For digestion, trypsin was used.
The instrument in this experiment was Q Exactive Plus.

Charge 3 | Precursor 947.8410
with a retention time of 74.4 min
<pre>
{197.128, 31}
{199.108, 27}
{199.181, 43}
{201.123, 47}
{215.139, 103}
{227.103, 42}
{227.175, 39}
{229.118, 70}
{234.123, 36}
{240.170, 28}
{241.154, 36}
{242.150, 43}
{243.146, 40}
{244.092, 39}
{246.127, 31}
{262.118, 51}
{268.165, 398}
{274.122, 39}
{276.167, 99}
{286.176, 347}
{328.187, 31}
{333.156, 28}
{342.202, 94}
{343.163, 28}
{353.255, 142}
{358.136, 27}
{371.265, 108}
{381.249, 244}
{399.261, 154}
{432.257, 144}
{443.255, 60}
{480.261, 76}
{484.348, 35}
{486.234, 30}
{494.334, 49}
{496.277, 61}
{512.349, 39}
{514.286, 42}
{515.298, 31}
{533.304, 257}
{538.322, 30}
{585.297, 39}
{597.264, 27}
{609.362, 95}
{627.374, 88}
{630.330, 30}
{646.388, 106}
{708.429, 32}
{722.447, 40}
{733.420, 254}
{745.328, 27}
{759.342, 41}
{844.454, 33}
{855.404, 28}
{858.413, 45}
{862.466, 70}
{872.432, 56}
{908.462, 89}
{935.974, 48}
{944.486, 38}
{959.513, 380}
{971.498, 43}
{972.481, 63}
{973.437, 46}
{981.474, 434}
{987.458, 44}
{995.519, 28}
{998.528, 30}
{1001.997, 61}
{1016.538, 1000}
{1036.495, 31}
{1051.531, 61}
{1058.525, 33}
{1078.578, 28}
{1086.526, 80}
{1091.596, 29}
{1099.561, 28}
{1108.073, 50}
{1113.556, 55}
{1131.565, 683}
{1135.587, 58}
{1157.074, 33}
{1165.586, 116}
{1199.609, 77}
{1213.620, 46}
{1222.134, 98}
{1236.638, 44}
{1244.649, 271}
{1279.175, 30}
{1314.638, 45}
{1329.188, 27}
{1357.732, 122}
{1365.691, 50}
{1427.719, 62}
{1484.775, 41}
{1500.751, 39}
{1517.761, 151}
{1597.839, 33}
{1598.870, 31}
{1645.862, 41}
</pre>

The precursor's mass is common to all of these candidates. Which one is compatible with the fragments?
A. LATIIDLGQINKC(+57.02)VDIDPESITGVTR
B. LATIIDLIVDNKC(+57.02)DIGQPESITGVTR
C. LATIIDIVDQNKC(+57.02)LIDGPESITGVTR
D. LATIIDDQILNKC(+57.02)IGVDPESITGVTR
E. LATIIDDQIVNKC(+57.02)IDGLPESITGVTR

Option C, LATIIDIVDQNKC(+57.02)LIDGPESITGVTR.

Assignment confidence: 0.99
Peaks accounted for: internal-TI-H2O (197.128) | internal-PE-CO (199.108) | internal-II-CO (199.181) | internal-SI (201.123) | internal-TI (215.139) | internal-PE (227.103) | internal-II (227.175) | internal-ID (229.118) | internal-NK (243.146) | internal-DQ (244.092) | internal-C(+57.02)L-CO (246.127) | b3-H2O (268.165) | internal-C(+57.02)L (274.122) | y2 (276.167) | b3 (286.176) | internal-DIV (328.187) | internal-IID (342.202) | internal-VDQ (343.163) | internal-DQN (358.136) | a4 (371.265) | b4-H2O (381.249) | b4 (399.261) | y4 (432.257) | y9++ (480.261) | a5 (484.348) | internal-DQNK (486.234) | b5-H2O (494.334) | b5 (512.349) | y5-H2O (515.298) | y5 (533.304) | b6-H2O (609.362) | b6 (627.374) | y6 (646.388) | b7-H2O (722.447) | y7 (733.420) | y8-H2O (844.454) | y8 (862.466) | y17-NH3++ (935.974) | y17++ (944.486) | y9 (959.513) | y10-H2O (998.528) | y18++ (1001.997) | y10 (1016.538) | y19++ (1051.531) | y20-NH3++ (1099.561) | y20++ (1108.073) | y11-H2O (1113.556) | y11 (1131.565) | y21-NH3++ (1157.074) | y21++ (1165.586) | y22-NH3++ (1213.620) | y22++ (1222.134) | y12 (1244.649) | y24++ (1329.188) | y13 (1357.732) | b13 (1484.775) | y14 (1517.761) | y15 (1645.862)